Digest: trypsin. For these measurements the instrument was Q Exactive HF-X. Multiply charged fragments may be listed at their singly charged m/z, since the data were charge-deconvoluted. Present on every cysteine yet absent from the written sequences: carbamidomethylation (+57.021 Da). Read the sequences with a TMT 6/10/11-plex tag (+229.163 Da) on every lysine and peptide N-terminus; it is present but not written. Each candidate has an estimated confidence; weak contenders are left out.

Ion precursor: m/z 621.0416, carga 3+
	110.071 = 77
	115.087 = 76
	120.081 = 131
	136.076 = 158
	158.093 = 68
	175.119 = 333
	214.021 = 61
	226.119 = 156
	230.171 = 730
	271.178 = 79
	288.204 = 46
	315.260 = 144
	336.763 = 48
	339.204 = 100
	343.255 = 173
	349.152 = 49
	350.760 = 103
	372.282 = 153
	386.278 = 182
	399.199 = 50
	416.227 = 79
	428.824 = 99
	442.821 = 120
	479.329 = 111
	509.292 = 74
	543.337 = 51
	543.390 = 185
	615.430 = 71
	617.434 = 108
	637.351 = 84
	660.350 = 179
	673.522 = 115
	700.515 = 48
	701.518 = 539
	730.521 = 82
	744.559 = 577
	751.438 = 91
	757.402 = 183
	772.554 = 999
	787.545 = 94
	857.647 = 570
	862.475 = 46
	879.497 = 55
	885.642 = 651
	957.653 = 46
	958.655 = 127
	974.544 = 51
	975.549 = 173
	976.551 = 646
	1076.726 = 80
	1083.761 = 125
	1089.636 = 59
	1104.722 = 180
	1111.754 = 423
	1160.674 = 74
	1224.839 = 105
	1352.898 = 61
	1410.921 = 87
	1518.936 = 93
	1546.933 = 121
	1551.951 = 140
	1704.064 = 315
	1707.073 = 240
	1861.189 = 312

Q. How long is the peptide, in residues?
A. Residues: 13.

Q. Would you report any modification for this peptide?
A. Negative.

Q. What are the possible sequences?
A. LKSVAFPPFPSGR
Confidence: 99%

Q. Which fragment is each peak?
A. 175.119 (y1), 416.227 (y4), 660.350 (y6), 757.402 (y7), 343.255 (b1), 700.515 (b2), 350.760 (b2^2), 787.545 (b3), 957.653 (b5), 479.329 (b5^2), 1104.722 (b6), 158.093 (y1-NH3), 399.199 (y4-NH3), 315.260 (a1), 1076.726 (a6), 120.081 (imm. F), 230.171 (whole tag)